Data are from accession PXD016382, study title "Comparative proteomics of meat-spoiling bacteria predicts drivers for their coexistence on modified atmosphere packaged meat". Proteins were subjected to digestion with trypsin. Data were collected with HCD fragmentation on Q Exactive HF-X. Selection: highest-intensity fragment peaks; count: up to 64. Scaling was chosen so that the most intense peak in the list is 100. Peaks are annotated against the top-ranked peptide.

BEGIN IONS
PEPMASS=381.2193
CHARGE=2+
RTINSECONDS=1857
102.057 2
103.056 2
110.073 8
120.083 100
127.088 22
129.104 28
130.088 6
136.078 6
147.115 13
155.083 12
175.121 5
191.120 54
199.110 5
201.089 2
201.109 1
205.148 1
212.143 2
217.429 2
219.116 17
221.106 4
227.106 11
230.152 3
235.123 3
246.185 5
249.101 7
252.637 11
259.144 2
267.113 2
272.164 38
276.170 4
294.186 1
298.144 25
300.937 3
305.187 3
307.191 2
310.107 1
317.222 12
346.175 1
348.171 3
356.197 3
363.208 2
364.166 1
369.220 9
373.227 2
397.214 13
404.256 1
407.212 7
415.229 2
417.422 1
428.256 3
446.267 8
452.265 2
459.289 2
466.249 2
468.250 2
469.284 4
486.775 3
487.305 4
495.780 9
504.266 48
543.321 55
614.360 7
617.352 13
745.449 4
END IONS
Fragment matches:
y1+ 147.115
y2+ 246.185
y3+ 317.222
y4+ 446.267
y5+ 543.321
y5++ 272.164
y6+ 614.360
b2+ 219.116
y1-H2O+ 129.104
y1-NH3+ 130.088
y4-H2O+ 428.256
a2+ 191.120
int PE-CO 199.110
int EA 201.089
int PE 227.106
int APE 298.144
int PEAV 397.214
imm. E 102.057
imm. F 120.083
Top candidate: FAPEAVK (0.99)
Mods: none
Error: +15.9 ppm
Explained intensity: 64%
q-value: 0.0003
Observed mass: 760.424 Da
Residues whose order the peaks leave open: none
Likely interfering peptide: GPSGTKLPMTR (3+, m/z 382.22): b2+ 155.083, y1+ 175.121, y2+ 276.170, y3+ 407.212, y4+ 504.266, y5+ 617.352, y6+ 745.449